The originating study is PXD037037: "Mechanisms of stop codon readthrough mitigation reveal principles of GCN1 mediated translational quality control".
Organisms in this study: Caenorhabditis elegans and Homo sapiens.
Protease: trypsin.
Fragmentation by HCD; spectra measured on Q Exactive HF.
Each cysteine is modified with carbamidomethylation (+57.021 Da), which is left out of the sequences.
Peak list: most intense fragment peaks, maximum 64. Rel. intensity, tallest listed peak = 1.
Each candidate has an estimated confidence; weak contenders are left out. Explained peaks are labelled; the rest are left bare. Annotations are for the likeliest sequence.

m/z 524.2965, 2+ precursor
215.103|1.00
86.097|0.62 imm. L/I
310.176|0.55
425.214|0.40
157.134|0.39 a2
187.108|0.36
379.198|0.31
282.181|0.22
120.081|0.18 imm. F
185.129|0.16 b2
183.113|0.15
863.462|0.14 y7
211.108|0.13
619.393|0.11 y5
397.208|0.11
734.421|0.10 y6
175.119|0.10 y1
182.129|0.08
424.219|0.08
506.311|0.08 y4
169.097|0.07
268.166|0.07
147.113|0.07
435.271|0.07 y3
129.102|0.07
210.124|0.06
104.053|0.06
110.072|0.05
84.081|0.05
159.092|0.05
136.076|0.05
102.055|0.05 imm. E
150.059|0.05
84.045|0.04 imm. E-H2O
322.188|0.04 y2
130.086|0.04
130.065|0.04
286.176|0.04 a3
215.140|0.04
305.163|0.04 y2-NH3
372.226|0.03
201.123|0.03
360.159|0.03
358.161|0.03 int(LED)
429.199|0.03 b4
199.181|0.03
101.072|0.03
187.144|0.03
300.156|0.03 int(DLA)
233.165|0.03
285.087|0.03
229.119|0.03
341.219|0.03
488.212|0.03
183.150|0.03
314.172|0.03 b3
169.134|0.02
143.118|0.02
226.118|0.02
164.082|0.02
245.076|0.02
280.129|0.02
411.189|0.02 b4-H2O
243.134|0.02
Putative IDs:
1. ALEDLAIFR | high
Cleavages seen: 7 of 8 | Species: Caenorhabditis elegans | Stretches of unproven order: A1-L2